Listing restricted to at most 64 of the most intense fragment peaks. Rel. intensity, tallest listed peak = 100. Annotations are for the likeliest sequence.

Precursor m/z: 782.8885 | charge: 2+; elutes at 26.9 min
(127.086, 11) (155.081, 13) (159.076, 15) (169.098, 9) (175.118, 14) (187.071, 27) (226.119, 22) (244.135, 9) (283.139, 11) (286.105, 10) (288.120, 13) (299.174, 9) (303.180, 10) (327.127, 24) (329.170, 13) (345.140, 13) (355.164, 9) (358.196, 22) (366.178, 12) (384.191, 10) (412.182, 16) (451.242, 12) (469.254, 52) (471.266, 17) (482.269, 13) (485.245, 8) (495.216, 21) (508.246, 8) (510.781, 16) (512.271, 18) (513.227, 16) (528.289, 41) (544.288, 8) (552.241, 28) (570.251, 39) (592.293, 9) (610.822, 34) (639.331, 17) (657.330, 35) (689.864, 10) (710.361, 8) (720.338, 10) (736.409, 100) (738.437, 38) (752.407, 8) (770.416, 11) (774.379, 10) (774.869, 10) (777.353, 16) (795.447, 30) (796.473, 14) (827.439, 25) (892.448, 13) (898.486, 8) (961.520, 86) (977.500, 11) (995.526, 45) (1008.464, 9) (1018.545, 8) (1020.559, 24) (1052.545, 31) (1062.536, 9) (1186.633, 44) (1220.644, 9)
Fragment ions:
a2: 159.076
y1: 175.118
b2: 187.071
GPA internal: 226.119
GPAG internal: 283.139
b3: 288.120
y3: 303.180
b4-H2O: 327.127
b4: 345.140
b6-H2O: 495.216
b6: 513.227
y6: 544.288
b7-H2O: 552.241
b7: 570.251
y14^2: 610.822
y15^2: 639.331
y16^2: 689.864
b9-H2O: 720.338
y8: 770.416
precursor-NH3^2: 774.379
b10-H2O: 777.353
y9: 827.439
y10: 898.486
y11: 995.526
y12: 1052.545
y14: 1220.644
Possible sequences:
- GETGPAGPAGP(ox)IGP(ox)AGAR (0.75)
- none of these (0.25)
Neutral mass: 1563.762 Da

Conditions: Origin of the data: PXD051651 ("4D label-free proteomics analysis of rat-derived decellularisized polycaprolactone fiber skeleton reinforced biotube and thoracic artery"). The material is from Rattus norvegicus. Sample details: material: decellularized polycaprolactone fiber reinforced biotube. Cleaved with trypsin. Fragmentation: HCD; instrument: Orbitrap Fusion.